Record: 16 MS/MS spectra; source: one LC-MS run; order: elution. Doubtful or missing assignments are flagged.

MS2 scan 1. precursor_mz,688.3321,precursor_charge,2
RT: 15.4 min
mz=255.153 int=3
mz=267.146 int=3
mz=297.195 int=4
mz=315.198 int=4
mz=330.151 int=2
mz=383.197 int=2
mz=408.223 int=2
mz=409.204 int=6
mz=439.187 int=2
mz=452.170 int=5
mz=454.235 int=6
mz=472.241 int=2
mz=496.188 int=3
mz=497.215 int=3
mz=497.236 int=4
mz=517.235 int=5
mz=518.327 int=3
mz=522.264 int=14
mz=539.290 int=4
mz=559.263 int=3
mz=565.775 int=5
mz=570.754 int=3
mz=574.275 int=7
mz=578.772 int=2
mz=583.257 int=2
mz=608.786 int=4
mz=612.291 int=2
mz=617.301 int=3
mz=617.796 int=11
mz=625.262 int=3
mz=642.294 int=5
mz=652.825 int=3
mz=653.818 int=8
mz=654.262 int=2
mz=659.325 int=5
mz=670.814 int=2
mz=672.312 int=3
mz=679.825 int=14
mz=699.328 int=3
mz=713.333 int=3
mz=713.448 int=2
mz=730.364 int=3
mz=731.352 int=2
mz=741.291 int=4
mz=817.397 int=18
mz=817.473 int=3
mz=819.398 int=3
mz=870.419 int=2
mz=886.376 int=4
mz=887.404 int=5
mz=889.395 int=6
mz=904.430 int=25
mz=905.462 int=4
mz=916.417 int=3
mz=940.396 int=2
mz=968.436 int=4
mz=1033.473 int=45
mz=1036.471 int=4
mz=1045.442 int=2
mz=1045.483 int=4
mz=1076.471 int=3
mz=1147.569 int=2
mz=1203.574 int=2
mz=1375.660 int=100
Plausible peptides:
#1 AASIESSAHNNFK (near certain)
Precursor error: -2.3 ppm; Backbone bonds with an ion: 9 of 12; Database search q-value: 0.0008; Peptide ends: one end was not made by the enzyme
Annotation:
408.223,y3+
522.264,y4+
659.325,y5+
730.364,y6+
817.397,y7+
409.204,y7++
904.430,y8+
1033.473,y9+
517.235,y9++
617.301,y11++
652.825,y12++
472.241,b5+
559.263,b6+
968.436,b10+
642.294,y5-NH3+
713.333,y6-NH3+
887.404,y8-NH3+
608.786,y11-NH3++
454.235,b5-H2O+
699.328,b8-H2O+
679.825,parent-NH3++
1375.660,parent+

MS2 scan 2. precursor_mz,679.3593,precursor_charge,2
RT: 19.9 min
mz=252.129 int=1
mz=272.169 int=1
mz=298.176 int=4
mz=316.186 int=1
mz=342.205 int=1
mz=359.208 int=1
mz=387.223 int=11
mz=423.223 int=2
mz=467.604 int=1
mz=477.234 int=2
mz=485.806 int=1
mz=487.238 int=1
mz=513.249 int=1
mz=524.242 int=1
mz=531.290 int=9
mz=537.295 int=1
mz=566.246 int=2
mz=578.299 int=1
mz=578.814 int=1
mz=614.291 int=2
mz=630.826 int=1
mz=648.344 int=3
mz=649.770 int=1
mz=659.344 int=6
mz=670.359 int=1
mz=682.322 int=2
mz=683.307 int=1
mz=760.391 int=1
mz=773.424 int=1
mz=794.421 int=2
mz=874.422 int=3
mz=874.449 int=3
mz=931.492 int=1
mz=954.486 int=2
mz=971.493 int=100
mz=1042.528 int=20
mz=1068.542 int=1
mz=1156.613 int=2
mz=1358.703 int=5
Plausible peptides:
#1 VRGGGSLTQDASPL (toss-up)
Annotation:
316.186,y3+
387.223,y4+
971.493,b10+
1042.528,b11+
298.176,y3-H2O+
513.249,b11-NH3++
670.359,parent-H2O++

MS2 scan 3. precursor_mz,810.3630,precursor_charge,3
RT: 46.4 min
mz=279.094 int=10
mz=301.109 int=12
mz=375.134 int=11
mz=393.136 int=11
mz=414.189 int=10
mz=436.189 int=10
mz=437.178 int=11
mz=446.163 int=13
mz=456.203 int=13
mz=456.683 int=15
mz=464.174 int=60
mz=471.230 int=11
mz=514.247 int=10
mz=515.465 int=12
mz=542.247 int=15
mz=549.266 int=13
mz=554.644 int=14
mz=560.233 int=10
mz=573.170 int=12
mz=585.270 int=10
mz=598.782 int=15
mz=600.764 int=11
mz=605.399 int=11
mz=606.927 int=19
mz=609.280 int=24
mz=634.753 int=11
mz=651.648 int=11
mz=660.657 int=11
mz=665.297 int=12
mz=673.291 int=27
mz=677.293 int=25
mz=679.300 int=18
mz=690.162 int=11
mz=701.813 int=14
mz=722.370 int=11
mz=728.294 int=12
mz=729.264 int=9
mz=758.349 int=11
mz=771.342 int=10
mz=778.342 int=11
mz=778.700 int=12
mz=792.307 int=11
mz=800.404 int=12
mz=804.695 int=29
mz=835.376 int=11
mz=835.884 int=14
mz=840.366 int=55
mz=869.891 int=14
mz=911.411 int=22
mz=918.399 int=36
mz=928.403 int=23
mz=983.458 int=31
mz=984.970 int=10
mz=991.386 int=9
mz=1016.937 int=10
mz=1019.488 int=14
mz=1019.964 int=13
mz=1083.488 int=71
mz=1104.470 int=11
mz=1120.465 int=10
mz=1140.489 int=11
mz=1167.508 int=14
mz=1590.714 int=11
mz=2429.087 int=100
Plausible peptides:
#1 YN(deam)NAINANNNLEATAYYSHDR (likely)
#2 YNN(deam)AINANNNLEATAYYSHDR (long shot)
The site of the modification is ambiguous.
Species: Flavobacterium johnsoniae
Annotation, assuming the first:
677.293,y5+
840.366,y6+
911.411,y7+
456.203,y7++
1083.488,y9+
542.247,y9++
869.891,y15++
983.458,y17++
279.094,b2+
393.136,b3+
464.174,b4+
1104.470,b10+
918.399,y16-NH3++
375.134,b3-H2O+
446.163,b4-H2O+
560.233,b5-NH3+
673.291,b6-H2O+
804.695,parent-NH3+++
2429.087,parent+

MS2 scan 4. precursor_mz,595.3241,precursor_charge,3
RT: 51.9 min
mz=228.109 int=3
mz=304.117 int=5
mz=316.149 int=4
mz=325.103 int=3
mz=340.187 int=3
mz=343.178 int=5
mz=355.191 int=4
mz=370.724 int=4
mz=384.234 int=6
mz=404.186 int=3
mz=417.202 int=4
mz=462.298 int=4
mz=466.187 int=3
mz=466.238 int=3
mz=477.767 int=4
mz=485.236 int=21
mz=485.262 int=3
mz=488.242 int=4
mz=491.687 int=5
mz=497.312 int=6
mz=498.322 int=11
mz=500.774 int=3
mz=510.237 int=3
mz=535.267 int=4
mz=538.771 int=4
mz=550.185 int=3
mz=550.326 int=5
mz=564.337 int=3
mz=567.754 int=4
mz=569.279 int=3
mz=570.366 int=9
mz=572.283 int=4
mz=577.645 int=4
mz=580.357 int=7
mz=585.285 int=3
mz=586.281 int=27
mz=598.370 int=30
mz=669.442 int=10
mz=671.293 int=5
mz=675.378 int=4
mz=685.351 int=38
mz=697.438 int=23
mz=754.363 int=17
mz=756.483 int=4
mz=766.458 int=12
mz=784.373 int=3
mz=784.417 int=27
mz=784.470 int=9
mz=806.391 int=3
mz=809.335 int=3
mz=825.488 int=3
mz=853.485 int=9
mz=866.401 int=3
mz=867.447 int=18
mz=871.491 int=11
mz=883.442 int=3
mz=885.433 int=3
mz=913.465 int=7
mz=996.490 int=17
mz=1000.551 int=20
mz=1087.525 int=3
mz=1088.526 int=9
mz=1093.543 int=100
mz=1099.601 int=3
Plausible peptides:
#1 RGLGITVSSEVVTGS(-h2o)PDK (toss-up)
#2 RGLGITVSSEVVTGSPD(-h2o)K (long shot)
#3 RGLGITVSSEVVT(-h2o)GSPDK (long shot)
The site of the modification is ambiguous.
Species: Flavobacterium johnsoniae
Annotation, assuming the first:
485.236,y5+
586.281,y6+
685.351,y7+
343.178,y7++
784.417,y8+
913.465,y9+
1087.525,y11+
384.234,b4+
497.312,b5+
598.370,b6+
697.438,b7+
784.470,b8+
871.491,b9+
1000.551,b10+
500.774,b10++
1099.601,b11+
535.267,y11-H2O++
585.285,y12-NH3++
580.357,b6-H2O+
766.458,b8-H2O+
853.485,b9-H2O+
669.442,a7+
316.149,int(SEV)

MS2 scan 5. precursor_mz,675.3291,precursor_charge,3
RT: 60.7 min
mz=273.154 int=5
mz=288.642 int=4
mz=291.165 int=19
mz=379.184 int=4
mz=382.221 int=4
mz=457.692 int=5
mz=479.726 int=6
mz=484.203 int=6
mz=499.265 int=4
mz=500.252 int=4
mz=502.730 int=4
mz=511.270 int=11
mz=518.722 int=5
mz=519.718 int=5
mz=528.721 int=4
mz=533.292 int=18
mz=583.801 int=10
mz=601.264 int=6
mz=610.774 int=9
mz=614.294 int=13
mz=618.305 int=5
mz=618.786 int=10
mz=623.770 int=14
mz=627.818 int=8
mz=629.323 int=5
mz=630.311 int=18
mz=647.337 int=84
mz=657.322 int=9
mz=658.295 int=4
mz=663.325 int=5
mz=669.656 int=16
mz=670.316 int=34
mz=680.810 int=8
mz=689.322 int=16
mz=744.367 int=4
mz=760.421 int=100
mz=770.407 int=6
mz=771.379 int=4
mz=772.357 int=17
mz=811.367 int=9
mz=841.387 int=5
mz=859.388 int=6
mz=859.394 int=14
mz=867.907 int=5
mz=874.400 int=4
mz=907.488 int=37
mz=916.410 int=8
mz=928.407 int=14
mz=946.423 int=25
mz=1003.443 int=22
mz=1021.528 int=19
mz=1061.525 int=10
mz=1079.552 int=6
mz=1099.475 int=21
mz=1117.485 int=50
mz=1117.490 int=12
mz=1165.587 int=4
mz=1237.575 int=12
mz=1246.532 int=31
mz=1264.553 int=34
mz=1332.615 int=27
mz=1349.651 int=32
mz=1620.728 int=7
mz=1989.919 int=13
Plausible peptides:
#1 GGDLRN(deam)GTSSGNFLNELSGK (very likely)
Precursor error: +2.4 ppm; Backbone bonds with an ion: 12 of 19; Species: Flavobacterium johnsoniae
Annotation:
291.165,y3+
533.292,y5+
647.337,y6+
760.421,y7+
907.488,y8+
1021.528,y9+
511.270,y9++
1165.587,y11+
499.265,b5+
614.294,b6+
772.357,b8+
859.388,b9+
946.423,b10+
1003.443,b11+
1117.485,b12+
1264.553,b13+
689.322,b14++
1620.728,b16+
273.154,y3-H2O+
629.323,y6-H2O+
630.311,y6-NH3+
1061.525,y10-NH3+
618.305,y12-NH3++
841.387,b9-H2O+
928.407,b10-H2O+
1099.475,b12-H2O+
1246.532,b13-H2O+
623.770,b13-H2O++
680.810,b14-NH3++
744.367,a8+
669.656,parent-NH3+++

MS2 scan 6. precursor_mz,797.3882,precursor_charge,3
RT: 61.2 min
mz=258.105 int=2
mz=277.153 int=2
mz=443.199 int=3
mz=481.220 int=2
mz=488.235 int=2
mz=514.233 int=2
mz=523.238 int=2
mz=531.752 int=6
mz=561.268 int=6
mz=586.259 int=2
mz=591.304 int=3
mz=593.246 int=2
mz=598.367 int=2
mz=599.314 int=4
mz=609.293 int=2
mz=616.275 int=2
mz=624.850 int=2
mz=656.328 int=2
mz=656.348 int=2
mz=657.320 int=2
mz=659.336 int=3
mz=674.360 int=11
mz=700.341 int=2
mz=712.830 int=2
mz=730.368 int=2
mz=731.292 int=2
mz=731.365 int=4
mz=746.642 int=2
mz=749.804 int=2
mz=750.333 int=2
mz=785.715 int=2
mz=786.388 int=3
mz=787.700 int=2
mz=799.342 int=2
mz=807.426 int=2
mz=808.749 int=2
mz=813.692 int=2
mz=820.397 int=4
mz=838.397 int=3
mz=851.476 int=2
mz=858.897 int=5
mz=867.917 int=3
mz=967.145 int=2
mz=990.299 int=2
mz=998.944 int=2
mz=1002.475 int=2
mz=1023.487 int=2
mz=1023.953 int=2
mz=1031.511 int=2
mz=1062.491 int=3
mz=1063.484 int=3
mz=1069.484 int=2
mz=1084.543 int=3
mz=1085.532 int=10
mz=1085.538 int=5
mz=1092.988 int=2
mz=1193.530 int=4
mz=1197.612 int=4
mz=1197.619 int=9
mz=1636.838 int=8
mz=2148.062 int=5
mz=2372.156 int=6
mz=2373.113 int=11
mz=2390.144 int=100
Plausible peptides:
#1 IVLRDENDELMN(-nh3)QYLTNNGR (long shot)
#2 IVLRDENDELMNQ(-nh3)YLTNNGR (long shot)
The site of the modification is ambiguous.
Annotation, assuming the first:
561.268,y5+
674.360,y6+
1062.491,y9+
531.752,y9++
1193.530,y10+
1084.543,b9+
1197.612,b10+
599.314,b10++
858.897,b14++
443.199,y4-NH3+
656.348,y6-H2O+
657.320,y6-NH3+
820.397,y7-NH3+
523.238,y9-NH3++
1023.953,y17-H2O++
656.328,b11-NH3++
2390.144,parent+

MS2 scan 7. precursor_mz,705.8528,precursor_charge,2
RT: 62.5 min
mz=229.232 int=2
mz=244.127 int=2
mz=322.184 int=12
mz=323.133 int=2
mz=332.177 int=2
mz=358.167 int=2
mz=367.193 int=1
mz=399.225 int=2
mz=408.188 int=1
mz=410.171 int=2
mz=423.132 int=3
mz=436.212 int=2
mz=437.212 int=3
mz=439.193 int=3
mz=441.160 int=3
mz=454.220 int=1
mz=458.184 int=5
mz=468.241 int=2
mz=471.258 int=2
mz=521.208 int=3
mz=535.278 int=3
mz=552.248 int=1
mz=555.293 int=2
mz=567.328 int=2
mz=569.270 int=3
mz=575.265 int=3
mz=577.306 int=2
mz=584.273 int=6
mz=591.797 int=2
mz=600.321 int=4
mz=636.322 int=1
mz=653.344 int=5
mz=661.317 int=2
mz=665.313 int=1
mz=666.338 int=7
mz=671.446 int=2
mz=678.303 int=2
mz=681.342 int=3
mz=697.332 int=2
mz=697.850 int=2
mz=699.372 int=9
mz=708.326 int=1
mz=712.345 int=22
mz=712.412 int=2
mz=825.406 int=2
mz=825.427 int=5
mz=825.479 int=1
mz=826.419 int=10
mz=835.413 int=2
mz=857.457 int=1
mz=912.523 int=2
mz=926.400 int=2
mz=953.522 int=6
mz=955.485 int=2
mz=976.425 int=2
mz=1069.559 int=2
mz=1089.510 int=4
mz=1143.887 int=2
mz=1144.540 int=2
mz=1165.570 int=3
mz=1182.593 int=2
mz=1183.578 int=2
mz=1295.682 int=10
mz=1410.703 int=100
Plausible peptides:
#1 DLNDKIQFDFR (near certain)
Precursor error: -2.0 ppm; Backbone bonds with an ion: 8 of 10; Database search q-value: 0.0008; Species: Flavobacterium johnsoniae; Peptide ends: one end was not made by the enzyme
Annotation:
322.184,y2+
437.212,y3+
584.273,y4+
712.345,y5+
825.427,y6+
953.522,y7+
1182.593,y9+
591.797,y9++
1295.682,y10+
458.184,b4+
699.372,b6+
1089.510,b9+
1165.570,y9-NH3+
441.160,b4-NH3+
697.332,parent-NH3++
1410.703,parent+
410.171,int(FDF)
471.258,int(LNDK)

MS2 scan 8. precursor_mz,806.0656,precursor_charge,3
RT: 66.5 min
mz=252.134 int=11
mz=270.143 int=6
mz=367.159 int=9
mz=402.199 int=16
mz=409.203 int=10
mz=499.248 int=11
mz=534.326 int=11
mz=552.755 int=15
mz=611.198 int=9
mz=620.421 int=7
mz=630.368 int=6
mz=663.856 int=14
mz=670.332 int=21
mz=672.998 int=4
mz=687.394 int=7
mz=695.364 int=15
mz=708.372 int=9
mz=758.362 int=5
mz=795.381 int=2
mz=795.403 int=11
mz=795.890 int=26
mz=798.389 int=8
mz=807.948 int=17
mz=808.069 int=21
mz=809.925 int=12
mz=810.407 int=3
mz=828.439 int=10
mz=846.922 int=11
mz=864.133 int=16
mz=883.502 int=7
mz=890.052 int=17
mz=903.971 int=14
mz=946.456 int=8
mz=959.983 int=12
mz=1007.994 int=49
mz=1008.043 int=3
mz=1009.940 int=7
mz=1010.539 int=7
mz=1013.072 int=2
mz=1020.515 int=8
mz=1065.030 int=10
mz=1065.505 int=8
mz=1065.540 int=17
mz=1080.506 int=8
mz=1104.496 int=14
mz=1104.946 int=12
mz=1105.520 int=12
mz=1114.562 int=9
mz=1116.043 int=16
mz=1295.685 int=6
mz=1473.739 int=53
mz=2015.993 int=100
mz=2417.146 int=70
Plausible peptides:
#1 STVNPNLTN(deam)EKITGFEAGYGFR (likely)
Annotation:
670.332,y6+
946.456,y8+
1104.496,y10+
552.755,y10++
795.381,y14++
1007.994,y18++
1065.030,y19++
1114.562,y20++
402.199,b4+
499.248,b5+
270.143,b3-H2O+
708.372,b7-H2O+
810.407,b8-NH3+
1065.540,y19++ iso1

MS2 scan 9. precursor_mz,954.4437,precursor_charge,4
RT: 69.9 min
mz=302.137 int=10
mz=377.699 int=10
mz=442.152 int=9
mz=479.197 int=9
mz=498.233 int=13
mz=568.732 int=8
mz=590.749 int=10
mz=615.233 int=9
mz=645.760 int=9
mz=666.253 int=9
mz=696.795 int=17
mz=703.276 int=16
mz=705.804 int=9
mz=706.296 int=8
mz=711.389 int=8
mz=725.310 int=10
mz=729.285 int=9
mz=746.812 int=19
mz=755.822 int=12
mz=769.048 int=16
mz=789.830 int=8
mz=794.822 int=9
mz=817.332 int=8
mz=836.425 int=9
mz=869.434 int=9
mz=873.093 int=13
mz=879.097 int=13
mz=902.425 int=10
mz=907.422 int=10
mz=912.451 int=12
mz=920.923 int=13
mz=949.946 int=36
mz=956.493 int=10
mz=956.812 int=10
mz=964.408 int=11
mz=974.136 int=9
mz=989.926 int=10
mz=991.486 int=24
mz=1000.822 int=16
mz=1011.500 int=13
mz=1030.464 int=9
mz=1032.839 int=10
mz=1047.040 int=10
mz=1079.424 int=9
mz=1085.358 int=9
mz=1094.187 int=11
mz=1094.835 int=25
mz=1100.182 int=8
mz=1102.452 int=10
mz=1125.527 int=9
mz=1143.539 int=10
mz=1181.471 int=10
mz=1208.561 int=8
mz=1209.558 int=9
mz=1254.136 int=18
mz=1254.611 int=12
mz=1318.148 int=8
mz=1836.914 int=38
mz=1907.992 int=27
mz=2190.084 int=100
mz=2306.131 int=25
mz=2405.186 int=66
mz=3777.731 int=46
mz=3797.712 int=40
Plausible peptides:
#1 TAESQDANFDTQTTN(deam)PANAVNSVIYNDYIHESRK (likely)
Annotation:
869.434,y14++
1836.914,y15+
1907.992,y16+
1011.500,y17++
1047.040,y18++
2190.084,y19+
769.048,y20+++
1254.136,y22++
836.425,y22+++
1318.148,y23++
879.097,y23+++
1100.182,y29+++
302.137,b3+
703.276,b7+
817.332,b8+
964.408,b9+
1079.424,b10+
1143.539,y9-H2O+
615.233,b6-NH3+
949.946,parent-H2O++++

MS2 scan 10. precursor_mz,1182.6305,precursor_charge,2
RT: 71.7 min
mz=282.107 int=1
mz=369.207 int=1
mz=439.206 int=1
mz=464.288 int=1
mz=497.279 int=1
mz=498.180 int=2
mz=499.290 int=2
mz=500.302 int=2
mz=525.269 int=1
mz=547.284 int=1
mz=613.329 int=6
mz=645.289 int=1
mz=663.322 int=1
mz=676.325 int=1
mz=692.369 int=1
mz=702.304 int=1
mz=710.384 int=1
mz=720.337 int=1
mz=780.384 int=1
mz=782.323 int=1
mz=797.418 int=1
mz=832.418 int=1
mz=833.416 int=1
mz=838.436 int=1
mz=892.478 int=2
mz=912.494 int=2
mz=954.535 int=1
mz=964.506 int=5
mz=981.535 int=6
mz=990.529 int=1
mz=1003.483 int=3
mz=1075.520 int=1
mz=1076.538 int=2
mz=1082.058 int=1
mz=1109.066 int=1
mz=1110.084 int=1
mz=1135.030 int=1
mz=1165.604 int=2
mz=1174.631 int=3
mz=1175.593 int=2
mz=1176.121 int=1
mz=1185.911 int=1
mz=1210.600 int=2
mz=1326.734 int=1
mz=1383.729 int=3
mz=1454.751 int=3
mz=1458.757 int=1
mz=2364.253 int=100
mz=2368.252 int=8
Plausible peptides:
#1 LASLNNPSIAPIVAGNLGN(deam)GQNTK (likely)
Annotation:
547.284,y5+
832.418,y8+
1003.483,y10+
1383.729,y14+
692.369,y14++
1454.751,y15+
499.290,b5+
613.329,b6+
710.384,b7+
797.418,b8+
981.535,b10+
645.289,y6-NH3+
702.304,y7-NH3+
1082.058,y22-NH3++
780.384,b8-NH3+
892.478,b9-H2O+
964.506,b10-NH3+
2364.253,parent+

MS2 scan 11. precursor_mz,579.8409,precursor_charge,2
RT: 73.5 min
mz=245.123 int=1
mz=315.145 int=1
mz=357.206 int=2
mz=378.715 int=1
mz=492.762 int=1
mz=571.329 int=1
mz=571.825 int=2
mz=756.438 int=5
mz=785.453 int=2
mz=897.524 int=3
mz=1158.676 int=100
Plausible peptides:
#1 FVRPVNALSR (very likely)
Precursor error: +0.3 ppm; Backbone bonds with an ion: 3 of 9; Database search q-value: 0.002; Species: Flavobacterium johnsoniae; Peptide ends: one end was not made by the enzyme
Annotation:
756.438,y7+
378.715,y7++
357.206,b6++
897.524,b8+
245.123,y2-NH3+
571.329,parent-NH3++
1158.676,parent+

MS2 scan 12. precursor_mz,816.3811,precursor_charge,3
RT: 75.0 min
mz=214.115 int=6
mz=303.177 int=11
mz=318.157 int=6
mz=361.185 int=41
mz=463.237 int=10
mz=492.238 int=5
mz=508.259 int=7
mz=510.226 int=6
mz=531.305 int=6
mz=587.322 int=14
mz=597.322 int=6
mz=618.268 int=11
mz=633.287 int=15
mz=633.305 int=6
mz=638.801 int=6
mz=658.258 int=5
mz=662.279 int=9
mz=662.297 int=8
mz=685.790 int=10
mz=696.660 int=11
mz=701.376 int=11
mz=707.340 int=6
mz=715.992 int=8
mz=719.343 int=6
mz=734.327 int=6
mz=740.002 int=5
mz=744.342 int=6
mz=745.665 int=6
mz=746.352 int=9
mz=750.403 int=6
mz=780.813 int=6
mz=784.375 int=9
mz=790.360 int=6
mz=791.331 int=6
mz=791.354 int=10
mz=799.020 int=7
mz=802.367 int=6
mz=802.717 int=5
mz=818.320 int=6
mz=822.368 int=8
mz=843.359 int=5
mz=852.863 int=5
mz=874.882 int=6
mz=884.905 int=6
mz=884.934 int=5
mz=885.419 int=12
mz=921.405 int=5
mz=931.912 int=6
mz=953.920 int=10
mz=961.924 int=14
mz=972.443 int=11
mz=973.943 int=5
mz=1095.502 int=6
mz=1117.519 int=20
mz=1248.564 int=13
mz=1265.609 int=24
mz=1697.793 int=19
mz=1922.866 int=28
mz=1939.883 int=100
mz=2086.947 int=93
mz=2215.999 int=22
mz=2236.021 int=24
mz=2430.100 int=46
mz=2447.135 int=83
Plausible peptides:
#1 VNFFGNAGNNFGT(-h2o)YFNNGNIQR (long shot)
Annotation:
303.177,y2+
587.322,y5+
701.376,y6+
1265.609,y11+
633.305,y11++
1697.793,y15+
884.905,y16++
1939.883,y18+
2086.947,y19+
1117.519,y20++
214.115,b2+
361.185,b3+
508.259,b4+
921.405,b9+
1248.564,y11-NH3+
1922.866,y18-NH3+
961.924,y18-NH3++
2215.999,y20-H2O+
662.297,b6-NH3+
790.360,b8-NH3+
2447.135,parent+

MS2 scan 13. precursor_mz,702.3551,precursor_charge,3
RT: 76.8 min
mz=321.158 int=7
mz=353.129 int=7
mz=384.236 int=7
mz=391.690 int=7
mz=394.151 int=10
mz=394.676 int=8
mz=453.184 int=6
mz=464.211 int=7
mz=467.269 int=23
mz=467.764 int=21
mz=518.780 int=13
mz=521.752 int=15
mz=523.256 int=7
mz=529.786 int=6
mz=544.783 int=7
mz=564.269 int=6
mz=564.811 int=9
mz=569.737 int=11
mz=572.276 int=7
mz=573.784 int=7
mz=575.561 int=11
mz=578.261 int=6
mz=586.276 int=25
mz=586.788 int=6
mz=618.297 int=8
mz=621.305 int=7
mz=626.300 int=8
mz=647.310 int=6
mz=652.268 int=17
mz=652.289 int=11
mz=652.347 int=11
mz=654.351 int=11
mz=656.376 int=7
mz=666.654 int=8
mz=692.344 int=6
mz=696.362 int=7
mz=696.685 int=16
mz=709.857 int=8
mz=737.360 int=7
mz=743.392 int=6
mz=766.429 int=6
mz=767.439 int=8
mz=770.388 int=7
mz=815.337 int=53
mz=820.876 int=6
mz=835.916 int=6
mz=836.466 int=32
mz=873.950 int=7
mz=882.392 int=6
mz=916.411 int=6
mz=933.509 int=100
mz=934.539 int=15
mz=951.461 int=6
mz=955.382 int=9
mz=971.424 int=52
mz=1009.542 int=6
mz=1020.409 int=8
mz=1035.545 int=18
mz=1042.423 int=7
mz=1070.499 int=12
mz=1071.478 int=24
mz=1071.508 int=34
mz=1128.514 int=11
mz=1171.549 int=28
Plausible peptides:
#1 YKGDGMYVGVTPALFINMK with an M+1 precursor (likely)
Annotation:
652.347,y5+
836.466,y7+
933.509,y8+
467.269,y8++
464.211,b4+
652.268,b6+
815.337,b7+
971.424,b9+
1070.499,b10+
1171.549,b11+
586.276,b11++
626.300,b12-NH3++
696.362,parent-NH3+++
656.376,int(PALFIN)
1071.508,b10+ iso1

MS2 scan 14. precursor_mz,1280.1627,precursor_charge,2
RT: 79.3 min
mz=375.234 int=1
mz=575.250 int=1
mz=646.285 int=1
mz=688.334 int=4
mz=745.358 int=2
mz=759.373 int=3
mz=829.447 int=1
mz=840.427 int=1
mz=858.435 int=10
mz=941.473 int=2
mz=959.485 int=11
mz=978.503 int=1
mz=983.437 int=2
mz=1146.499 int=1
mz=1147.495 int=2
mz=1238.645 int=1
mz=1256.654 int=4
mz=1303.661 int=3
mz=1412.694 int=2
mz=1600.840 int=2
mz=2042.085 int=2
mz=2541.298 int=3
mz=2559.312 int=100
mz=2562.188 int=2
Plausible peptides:
#1 ITDMGGIAVTPSIPEVQQEFASLR (very likely)
Precursor error: +2.3 ppm; Backbone bonds with an ion: 9 of 23; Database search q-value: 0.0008; Species: Flavobacterium johnsoniae; Peptide ends: one end was not made by the enzyme
Annotation:
375.234,y3+
978.503,y8+
1303.661,y11+
1600.840,y14+
2042.085,y19+
575.250,b6+
688.334,b7+
759.373,b8+
858.435,b9+
959.485,b10+
1256.654,b13+
840.427,b9-H2O+
941.473,b10-H2O+
1238.645,b13-H2O+
2559.312,parent+

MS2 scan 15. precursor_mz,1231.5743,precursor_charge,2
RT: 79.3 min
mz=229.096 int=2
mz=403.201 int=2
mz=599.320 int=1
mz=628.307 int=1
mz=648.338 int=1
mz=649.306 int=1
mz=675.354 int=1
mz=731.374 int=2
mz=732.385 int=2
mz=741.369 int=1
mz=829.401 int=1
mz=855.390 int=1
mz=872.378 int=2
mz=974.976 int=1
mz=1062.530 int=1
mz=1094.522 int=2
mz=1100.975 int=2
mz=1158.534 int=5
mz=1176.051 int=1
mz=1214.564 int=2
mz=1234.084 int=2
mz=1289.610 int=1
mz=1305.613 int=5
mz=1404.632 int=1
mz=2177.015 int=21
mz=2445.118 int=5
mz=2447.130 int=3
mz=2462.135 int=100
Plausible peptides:
#1 DGIPMLNSGSGQPNDTFGSLAGGNR (very likely)
Precursor error: +2.0 ppm; Backbone bonds with an ion: 7 of 24; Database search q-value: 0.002; Species: Flavobacterium johnsoniae; Peptide ends: one end was not made by the enzyme
Annotation:
403.201,y4+
731.374,y8+
1094.522,y11+
1305.613,y13+
974.976,y20++
2177.015,y22+
741.369,b7+
2462.135,parent+

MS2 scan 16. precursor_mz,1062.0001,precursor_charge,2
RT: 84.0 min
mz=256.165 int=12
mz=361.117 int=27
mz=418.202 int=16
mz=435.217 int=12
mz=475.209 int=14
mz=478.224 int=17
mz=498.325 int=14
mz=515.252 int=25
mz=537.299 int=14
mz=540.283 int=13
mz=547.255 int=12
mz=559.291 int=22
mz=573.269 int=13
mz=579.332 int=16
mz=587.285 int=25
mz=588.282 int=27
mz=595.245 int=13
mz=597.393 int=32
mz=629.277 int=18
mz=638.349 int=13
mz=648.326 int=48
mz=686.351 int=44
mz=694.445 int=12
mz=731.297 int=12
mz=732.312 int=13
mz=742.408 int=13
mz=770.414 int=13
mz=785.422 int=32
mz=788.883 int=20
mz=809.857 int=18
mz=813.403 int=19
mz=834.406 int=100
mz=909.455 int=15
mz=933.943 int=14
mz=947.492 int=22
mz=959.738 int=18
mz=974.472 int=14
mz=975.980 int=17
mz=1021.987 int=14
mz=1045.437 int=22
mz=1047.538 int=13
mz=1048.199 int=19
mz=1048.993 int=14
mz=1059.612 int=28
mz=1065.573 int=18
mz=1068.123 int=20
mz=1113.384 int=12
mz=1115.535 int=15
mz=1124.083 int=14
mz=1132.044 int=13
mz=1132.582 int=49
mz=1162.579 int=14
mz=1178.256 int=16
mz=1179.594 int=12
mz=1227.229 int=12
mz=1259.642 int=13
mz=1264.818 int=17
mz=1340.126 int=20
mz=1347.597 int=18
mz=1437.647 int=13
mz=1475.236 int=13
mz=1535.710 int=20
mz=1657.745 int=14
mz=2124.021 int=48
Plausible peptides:
#1 DMGGIIVVDFIDMSNPENR with an M+1 precursor (toss-up)
Annotation:
418.202,y3+
515.252,y4+
1535.710,y13+
361.117,b4+
587.285,b6+
686.351,b7+
785.422,b8+
559.291,a6+

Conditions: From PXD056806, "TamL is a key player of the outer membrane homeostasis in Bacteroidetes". Organism of origin: Flavobacterium johnsoniae. Experimental condition: medium: CYE medium. The enzyme used for digestion was trypsin. Spectra from timsTOF Pro.